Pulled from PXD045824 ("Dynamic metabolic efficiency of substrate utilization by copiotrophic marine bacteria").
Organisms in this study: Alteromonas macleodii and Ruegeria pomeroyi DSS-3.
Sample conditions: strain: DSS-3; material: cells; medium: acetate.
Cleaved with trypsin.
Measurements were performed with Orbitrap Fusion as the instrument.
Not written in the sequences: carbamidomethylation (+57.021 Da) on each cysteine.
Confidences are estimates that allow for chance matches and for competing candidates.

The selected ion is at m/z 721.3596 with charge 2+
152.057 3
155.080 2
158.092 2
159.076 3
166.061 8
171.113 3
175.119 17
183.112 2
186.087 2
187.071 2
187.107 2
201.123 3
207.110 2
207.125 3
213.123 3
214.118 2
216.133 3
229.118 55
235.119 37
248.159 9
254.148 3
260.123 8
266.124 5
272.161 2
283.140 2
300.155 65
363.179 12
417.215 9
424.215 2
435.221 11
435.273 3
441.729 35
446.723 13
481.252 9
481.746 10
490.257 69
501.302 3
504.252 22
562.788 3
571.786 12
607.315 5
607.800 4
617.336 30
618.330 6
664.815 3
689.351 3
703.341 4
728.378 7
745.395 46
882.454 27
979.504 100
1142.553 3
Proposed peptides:
#1 LDAYPHQLSGGQR	secure
Mods: none
Molecular formula: C62H96N20O20
Calculated mass: 1440.7110 Da
Share of listed intensity explained: 83%
Bonds covered: 10 of 12
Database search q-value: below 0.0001
From protein: Oligopeptide/dipeptide uptake family ABC transporter, ATP-binding protein (yejF, Q5LMM9)
Residues: 147-159
Measured neutral mass: 1440.705 Da
Assigned peaks: 158.092: y1-NH3 | 159.076: internal DA-CO | 175.119: y1 | 186.087: internal GQ | 187.071: internal DA | 201.123: a2 | 207.125: internal PH-CO | 229.118: b2 | 235.119: internal PH | 266.124: internal HQ | 272.161: a3 | 300.155: b3 | 363.179: internal PHQ | 417.215: y4 | 441.729: y8 2+ | 481.252: y9-H2O 2+ | 481.746: y9-NH3 2+ | 490.257: y9 2+ | 504.252: y5 | 562.788: y10-H2O 2+ | 571.786: y10 2+ | 617.336: y6 | 664.815: y12 2+ | 745.395: y7 | 882.454: y8 | 979.504: y9